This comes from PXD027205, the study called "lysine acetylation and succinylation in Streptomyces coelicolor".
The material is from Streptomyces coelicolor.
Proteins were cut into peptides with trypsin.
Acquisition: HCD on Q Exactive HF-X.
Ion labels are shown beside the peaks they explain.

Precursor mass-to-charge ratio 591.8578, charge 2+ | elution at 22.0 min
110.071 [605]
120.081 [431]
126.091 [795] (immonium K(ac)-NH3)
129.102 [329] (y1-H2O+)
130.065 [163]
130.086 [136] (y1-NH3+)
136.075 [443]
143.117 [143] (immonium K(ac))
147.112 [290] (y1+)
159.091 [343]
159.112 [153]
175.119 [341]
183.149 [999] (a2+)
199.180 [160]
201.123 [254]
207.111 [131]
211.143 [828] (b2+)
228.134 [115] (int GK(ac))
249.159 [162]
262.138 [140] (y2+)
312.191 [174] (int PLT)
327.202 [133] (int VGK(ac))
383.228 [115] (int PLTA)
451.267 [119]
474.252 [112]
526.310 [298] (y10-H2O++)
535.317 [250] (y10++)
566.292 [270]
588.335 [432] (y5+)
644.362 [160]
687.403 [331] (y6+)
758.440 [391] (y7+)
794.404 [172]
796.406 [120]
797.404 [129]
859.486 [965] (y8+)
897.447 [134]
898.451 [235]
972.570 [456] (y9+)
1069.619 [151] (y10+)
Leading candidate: LPLTAVGK(ac)VDK 0.99
Precursor error: -0.8 ppm | Share of listed intensity explained: 62% | Protein match: AMP-binding ligase (SCO7681, Q9EWP6)